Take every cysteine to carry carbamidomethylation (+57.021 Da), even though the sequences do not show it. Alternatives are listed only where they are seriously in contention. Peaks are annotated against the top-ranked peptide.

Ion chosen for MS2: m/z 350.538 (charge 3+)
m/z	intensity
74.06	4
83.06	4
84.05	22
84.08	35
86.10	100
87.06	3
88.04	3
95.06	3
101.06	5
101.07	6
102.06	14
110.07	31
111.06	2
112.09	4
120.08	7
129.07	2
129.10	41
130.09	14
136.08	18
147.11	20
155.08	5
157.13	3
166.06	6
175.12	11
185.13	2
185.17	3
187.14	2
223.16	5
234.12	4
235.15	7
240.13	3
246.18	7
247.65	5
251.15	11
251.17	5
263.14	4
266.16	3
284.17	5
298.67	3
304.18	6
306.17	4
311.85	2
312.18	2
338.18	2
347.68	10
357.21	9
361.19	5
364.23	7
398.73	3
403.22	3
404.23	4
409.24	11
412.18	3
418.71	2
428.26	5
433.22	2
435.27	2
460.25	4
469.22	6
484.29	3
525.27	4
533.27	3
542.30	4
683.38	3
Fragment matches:
  147.11 y1
  74.06 y1++
  246.18 y2
  409.24 y3
  542.30 b5
  129.10 y1-H2O
  130.09 y1-NH3
  460.25 y8-NH3++
  525.27 b5-NH3
  263.14 b5-NH3++
  84.05 immonium E-H2O
  84.08 immonium K-NH3
  86.10 immonium L/I
  87.06 immonium N
  102.06 immonium E
  136.08 immonium Y
Top candidate: IKGENVYVK
Confidence in the match: near certain, 99%
Alternatives: n/a
Chemical formula: C48H80N12O14 | Intensity explained: 56% | Bond coverage: 4 of 8 | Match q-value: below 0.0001 | Organism: Mus musculus | Observed mass: 1048.592 Da | Order not fixed by the main ion series: I1-N5

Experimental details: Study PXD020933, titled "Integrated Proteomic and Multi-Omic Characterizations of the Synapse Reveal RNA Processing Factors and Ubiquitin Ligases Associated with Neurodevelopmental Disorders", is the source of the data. Organisms in this study: Homo sapiens and Mus musculus. Experimental condition: strain: hiPSC-derived induced neurons; material: induced neurons; time: 3 weeks; extract: postsynaptic density fraction. Enzymatic digestion was performed using trypsin. Peptides were fragmented with HCD and the spectra were recorded on Q Exactive.